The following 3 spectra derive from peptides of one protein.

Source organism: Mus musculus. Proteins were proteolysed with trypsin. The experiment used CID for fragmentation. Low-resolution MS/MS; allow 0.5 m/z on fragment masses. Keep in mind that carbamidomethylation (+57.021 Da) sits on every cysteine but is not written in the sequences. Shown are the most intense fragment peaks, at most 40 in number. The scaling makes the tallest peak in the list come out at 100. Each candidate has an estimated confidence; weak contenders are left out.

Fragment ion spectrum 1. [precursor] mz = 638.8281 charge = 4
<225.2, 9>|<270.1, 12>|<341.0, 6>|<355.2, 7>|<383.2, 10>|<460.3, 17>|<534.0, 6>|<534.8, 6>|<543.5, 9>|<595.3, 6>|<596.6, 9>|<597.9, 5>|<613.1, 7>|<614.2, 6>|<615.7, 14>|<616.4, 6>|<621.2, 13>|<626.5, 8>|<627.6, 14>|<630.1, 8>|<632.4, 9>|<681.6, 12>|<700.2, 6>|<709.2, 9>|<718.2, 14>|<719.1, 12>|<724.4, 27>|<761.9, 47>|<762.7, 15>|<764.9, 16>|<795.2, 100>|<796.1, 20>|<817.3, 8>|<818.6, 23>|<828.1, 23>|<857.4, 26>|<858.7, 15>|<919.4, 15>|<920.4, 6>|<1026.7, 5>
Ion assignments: 595.3 y5 | 709.2 y6 | 919.4 y8 | 460.3 y8(2+) | 534.0 y9(2+) | 632.4 y16(3+) | 681.6 y17(3+) | 761.9 y19(3+) | 818.6 y21(3+) | 270.1 b3 | 383.2 b4 | 817.3 b14(2+) | 920.4 y8+i
Possible identities:
* VAVIQFSEDSK(+6)M(ox)EFPLNAHFSK(+6)	99%

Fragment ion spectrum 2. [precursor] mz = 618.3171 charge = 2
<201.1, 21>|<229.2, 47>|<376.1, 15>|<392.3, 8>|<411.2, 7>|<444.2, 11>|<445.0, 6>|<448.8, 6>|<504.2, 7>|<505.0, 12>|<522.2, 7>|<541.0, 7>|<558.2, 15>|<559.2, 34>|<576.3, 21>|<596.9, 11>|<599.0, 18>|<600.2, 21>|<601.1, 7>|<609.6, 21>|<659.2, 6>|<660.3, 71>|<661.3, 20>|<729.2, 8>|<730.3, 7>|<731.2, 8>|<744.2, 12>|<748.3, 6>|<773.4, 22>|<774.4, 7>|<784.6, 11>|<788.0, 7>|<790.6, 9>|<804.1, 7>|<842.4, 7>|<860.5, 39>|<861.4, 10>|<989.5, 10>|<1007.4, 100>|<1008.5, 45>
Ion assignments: 444.2 y4 | 559.2 y5 | 660.3 y6 | 773.4 y7 | 860.5 y8 | 1007.4 y9 | 504.2 y9(2+) | 229.2 b2 | 376.1 b3 | 576.3 b5 | 842.4 y8-H2O | 989.5 y9-H2O | 558.2 b5-H2O | 659.2 b6-H2O | 201.1 a2 | 609.6 prec-H2O(2+) | 661.3 y6+i | 861.4 y8+i | 1008.5 y9+i
Possible identities:
* VEFSLTDYGAK(+6)	99%

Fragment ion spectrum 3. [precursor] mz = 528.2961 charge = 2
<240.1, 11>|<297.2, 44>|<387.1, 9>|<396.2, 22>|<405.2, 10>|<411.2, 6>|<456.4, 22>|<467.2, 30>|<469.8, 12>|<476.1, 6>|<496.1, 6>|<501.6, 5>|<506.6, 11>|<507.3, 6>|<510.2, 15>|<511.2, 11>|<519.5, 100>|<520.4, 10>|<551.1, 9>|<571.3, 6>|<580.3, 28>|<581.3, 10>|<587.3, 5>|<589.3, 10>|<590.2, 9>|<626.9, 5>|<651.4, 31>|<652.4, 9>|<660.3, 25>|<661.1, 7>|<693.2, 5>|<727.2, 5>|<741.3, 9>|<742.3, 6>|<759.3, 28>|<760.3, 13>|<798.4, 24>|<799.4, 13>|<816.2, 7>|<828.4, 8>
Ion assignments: 297.2 y3 | 396.2 y4 | 467.2 y5 | 580.3 y6 | 651.4 y7 | 456.4 y9(2+) | 405.2 b4 | 476.1 b5 | 589.3 b6 | 660.3 b7 | 759.3 b8 | 387.1 b4-H2O | 571.3 b6-H2O | 741.3 b8-H2O | 240.1 b3-H2O or y2 | 798.4 y8 or b9-H2O | 519.5 prec-H2O(2+) | 581.3 y6+i | 652.4 y7+i | 661.1 b7+i | 760.3 b8+i
Possible identities:
* GSIM(ox)ALAVGSK(+6)	99%

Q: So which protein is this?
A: Collagen alpha-3(VI) chain (Col6a3, E9PWQ3).